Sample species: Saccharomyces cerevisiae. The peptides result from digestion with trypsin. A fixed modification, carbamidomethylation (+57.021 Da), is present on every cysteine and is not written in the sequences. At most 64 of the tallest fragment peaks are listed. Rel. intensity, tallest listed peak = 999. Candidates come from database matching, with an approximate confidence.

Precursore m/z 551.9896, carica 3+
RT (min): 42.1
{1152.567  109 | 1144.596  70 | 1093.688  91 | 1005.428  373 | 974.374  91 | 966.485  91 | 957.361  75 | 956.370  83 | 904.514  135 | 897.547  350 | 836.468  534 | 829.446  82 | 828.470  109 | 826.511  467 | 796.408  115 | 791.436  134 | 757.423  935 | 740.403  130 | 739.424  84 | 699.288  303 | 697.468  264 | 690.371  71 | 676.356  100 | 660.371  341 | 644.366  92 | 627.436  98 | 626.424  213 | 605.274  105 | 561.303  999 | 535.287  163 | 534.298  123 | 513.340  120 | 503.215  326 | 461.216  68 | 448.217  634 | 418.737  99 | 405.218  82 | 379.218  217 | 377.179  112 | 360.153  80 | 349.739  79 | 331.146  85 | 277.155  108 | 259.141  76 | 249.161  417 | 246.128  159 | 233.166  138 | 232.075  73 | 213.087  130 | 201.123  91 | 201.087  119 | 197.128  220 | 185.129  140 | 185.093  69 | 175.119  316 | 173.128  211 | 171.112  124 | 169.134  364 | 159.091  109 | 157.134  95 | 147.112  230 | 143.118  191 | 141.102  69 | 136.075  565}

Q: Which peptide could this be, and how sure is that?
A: KALSILAEAPVLASDR
Confidence in the match: 99%

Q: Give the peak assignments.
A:
- internal AL-CO, 157.134
- internal PV-CO, 169.134
- internal LS-CO, 173.128
- y1, 175.119
- internal AL, 185.129
- internal PV, 197.128
- internal AE, 201.087
- internal LS, 201.123
- y3-NH3, 360.153
- y3, 377.179
- y7++, 379.218
- y4, 448.217
- b5, 513.340
- y5, 561.303
- b6, 626.424
- y6, 660.371
- b7, 697.468
- y7-H2O, 739.424
- y7-NH3, 740.403
- y7, 757.423
- b8, 826.511
- y8, 828.470
- b9, 897.547
- b11, 1093.688

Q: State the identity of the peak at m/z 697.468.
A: You are looking at b7 at m/z 697.468, which corresponds to the first 7 residues (KALSILA), charge 1+.

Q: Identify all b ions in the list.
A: b5, b6, b7, b8, b9 and b11.

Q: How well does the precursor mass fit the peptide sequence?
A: Referenced to the computed m/z of 551.9893, the error is +0.5 ppm.